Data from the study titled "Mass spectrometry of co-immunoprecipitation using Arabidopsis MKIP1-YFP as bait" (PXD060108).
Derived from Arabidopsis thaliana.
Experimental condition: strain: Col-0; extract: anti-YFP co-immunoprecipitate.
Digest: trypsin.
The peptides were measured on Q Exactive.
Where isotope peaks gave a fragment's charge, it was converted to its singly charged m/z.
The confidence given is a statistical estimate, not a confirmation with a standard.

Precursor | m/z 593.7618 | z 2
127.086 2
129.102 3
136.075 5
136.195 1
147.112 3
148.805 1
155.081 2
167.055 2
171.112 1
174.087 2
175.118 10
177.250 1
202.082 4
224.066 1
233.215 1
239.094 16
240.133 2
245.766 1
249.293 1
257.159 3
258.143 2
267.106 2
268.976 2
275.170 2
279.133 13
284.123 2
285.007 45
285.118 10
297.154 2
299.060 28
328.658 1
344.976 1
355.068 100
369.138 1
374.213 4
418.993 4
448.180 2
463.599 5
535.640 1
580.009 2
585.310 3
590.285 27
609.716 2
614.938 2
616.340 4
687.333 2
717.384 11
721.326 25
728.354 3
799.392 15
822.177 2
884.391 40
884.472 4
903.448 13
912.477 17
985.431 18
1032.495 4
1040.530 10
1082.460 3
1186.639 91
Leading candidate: NSTYMSEAQR, probability 99%
Modified residues: none
Formula: C47H75N15O19S
Matched intensity: 25%
Bonds covered: 6 of 9
Neutral mass: 1185.509 Da
Residues whose order the peaks leave open: N1-S2, S6-E7, A8-Q9
Ion assignments: 136.075 is imm. Y, 174.087 is a2, 175.118 is y1, 202.082 is b2, 285.118 is b3-18, 374.213 is y3, 448.180 is b4-18, 590.285 is y5, 721.326 is y6, 884.391 is y7, 985.431 is y8